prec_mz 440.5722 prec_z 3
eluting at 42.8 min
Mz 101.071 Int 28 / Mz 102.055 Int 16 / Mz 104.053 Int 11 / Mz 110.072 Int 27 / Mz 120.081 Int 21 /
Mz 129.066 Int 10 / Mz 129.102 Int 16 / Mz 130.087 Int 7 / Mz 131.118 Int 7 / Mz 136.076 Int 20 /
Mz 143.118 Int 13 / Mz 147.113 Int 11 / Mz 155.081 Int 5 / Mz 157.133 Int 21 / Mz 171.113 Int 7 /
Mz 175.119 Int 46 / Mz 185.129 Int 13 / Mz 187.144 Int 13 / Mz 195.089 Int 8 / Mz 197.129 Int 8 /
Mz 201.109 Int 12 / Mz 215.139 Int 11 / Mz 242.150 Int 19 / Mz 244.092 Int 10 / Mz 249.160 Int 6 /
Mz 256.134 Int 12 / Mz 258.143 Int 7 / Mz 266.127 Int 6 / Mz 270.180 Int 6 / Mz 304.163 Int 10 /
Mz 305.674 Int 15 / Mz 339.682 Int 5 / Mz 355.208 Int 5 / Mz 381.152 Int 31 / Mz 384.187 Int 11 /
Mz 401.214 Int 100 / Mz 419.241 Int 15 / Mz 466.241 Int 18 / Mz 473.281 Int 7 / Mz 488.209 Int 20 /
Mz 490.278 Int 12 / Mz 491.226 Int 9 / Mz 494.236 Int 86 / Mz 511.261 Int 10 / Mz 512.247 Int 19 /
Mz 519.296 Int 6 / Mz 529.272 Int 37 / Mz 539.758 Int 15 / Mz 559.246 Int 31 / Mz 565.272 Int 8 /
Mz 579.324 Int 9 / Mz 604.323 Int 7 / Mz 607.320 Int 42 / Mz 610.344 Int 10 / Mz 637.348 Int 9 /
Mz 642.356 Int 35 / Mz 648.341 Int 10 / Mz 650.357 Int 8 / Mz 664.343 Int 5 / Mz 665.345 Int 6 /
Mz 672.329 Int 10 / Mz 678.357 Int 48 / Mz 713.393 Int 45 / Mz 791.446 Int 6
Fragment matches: y1 175.119; y2 304.163; y3 401.214; y3(2+) 201.109; y4 529.272; y5 642.356; y6 713.393; b2 195.089; b3 266.127; b4 381.152; b5 494.236; b6 607.320; b7 678.357; b7(2+) 339.682; b8 791.446; y3-17 384.187; y4-18 511.261; y4-17 512.247; y4-18(2+) 256.134; a5 466.241; a6 579.324; a7 650.357; internal-GA 129.066; internal-IA-28 157.133; internal-IA 185.129; internal-LQ 242.150; internal-GAD 244.092; imm. Q 101.071; imm. E 102.055; imm. H 110.072
Peptide: HGADLIALQPER
ID confidence: high, 99%
Modifications: none
Formula: C57H94N18O18
Calculated monoisotopic mass: 1318.6993 Da
Error: -3.5 ppm
Bonds covered: 10 of 11
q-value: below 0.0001
From protein: Cobaltochelatase CobN subunit (Pden_2532, A1B525)
Protein positions: 454-465
Measured neutral mass: 1318.695 Da

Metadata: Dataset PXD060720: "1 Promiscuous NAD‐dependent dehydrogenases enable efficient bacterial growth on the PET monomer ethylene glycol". The sample under study is from Paracoccus denitrificans SD1. Sample conditions: material: cells. Digestion protease: trypsin. MS instrument: Orbitrap Exploris 480 | fragmentation: HCD.